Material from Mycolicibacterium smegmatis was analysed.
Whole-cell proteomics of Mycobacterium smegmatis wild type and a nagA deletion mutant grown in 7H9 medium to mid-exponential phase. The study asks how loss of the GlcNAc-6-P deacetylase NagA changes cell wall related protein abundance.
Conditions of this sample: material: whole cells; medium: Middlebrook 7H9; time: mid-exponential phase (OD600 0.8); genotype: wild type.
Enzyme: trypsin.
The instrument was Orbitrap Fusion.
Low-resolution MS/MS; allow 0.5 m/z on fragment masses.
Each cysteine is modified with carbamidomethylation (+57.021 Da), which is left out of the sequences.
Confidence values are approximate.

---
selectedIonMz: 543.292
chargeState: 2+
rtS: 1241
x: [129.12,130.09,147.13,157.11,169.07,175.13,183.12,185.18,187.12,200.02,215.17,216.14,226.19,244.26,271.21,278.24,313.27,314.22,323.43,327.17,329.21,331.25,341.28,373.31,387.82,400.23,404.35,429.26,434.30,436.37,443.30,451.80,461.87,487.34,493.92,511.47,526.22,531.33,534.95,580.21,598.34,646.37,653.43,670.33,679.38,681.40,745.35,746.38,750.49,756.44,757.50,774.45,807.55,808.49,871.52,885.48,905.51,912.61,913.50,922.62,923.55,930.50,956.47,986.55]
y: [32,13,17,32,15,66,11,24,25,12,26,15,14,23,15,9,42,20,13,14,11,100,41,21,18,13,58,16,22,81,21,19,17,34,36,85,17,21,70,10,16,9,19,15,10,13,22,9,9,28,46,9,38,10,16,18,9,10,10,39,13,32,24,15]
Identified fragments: 147.13 y1 +K, 244.26 y2 +P, 341.28 y3 +P, 757.50 y6 +IRM(+15.99), 871.52 y8 +GG, 436.37 y8(2+), 986.55 y9 +D, 493.92 y9(2+), 215.17 b2 +VD, 329.21 b4 +GG, 598.34 b6 +IR, 745.35 b7 +M(+15.99), 129.12 y1-18, 226.19 y2-18, 187.12 a2, 746.38 b7 isotope
Likeliest peptide: VDGGIRM(+15.99)PPK
Conf.: almost certain
PTMs: oxidation on M7
Molecular formula: C46H80N14O14S
Calculated mass: 1084.5699 Da
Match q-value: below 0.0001
Precursor neutral mass: 1084.569 Da